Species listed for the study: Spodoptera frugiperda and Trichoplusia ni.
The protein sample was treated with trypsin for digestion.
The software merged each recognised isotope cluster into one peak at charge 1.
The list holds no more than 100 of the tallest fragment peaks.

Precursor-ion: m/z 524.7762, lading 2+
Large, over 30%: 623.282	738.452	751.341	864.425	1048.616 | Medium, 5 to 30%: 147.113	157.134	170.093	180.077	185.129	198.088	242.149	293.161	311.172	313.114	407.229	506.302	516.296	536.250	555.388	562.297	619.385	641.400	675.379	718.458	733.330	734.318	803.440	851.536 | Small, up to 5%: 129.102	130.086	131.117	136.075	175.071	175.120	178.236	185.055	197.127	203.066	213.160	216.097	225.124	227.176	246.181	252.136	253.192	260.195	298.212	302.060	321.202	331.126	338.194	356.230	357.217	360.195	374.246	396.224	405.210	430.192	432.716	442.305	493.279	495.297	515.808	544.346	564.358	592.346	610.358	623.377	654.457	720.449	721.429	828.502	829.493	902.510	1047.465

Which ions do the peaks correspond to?
175.120 y1, 405.210 y3, 536.250 y4, 623.282 y5, 751.341 y6, 864.425 y7, 432.716 y7(2+), 185.129 b2, 298.212 b3, 733.330 y6-18, 734.318 y6-17, 495.297 b5-18, 157.134 a2

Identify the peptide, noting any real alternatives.
1. ALLQSMTER	0.99